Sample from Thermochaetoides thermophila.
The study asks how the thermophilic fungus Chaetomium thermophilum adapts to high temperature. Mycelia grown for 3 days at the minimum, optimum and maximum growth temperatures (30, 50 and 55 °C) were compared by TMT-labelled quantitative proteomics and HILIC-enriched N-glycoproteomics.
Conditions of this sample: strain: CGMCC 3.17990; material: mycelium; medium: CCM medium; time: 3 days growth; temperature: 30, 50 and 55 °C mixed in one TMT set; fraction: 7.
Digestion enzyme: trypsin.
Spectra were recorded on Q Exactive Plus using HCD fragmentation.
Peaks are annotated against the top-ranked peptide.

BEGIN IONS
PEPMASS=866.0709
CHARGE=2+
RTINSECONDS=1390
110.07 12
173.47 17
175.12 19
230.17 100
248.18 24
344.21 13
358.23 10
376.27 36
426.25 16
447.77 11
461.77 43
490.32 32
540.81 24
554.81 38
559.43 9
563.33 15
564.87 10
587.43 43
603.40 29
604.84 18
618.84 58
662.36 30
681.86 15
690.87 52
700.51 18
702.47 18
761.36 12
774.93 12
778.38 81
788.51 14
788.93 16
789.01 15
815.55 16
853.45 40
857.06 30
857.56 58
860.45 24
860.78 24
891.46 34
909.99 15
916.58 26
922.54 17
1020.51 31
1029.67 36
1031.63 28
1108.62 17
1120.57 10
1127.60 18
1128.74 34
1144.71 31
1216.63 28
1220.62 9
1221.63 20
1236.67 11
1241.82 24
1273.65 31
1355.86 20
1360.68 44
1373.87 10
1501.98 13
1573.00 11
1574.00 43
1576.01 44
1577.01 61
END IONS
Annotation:
- whole tag, 230.17
- y1, 376.27
- y2, 490.32
- a1, 559.43
- b6(2+), 564.87
- b1, 587.43
- y3, 603.40
- b2, 700.51
- y4, 702.47
- y5, 815.55
- parent-H2O(2+), 857.06
- parent-NH3(2+), 857.56
- b4, 916.58
- b5, 1029.67
- y7, 1031.63
- b6, 1128.74
- y8, 1144.71
- b7, 1241.82
- b8, 1355.86
Best hit: (tmt)-K(tmt)LSEIVLNK(tmt) - 99%
Modified residues: a TMT 6/10/11-plex tag on the N-terminus, a TMT 6/10/11-plex tag on K1 and a TMT 6/10/11-plex tag on K9
Precursor mass error: -0.1 ppm
Backbone bonds with an ion: 7 of 8
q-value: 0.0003
Protein: Transketolase (CTHT_0066780, G0SGL7)
Location: 360-368
Species: Chaetomium thermophilum
Order not shown by the fragments: S3-E4